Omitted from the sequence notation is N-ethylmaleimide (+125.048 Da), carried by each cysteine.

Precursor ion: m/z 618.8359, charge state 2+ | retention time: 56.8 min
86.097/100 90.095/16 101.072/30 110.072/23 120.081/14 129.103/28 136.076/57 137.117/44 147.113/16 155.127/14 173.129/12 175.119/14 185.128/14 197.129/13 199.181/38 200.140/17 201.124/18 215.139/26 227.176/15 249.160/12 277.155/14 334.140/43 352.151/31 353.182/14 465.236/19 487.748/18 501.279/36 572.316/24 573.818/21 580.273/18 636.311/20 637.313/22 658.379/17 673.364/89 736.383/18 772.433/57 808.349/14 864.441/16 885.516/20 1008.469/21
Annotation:
175.119: y1
501.279: y4
572.316: y5
673.364: y6
772.433: y7
885.516: y8
352.151: b3
465.236: b4
736.383: b7
334.140: b3-H2O
173.129: int VT-CO
201.124: int VT
249.160: int YL-CO
277.155: int YL
86.097: immonium L/I
101.072: immonium Q
136.076: immonium Y
Likeliest peptide: STYLVTAPQTR
Estimated probability: 0.99
Modified residues: none
Calculated mass: 1235.6510 Da
Share of listed intensity explained: 56%
Bonds covered: 6 of 10
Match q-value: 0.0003
Source protein: Hexosyltransferase (GalT1, A1Z8R6)
Protein positions: 307-317
Protein's organism: Drosophila melanogaster
Observed mass: 1235.657 Da
Residues the ladder does not order: S1-Y3, P8-T10

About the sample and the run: The material is from Drosophila melanogaster. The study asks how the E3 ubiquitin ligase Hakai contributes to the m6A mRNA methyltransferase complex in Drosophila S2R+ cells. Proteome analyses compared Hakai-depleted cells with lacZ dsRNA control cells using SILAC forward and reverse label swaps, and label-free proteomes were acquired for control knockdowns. Sample conditions: strain: S2R+; material: cells; silac mix: Hakai knockdown (heavy) vs lacZ control knockdown (light), forward. Proteins were subjected to digestion with trypsin. The peptide ions were fragmented by HCD; the mass spectrometer was Q Exactive Plus.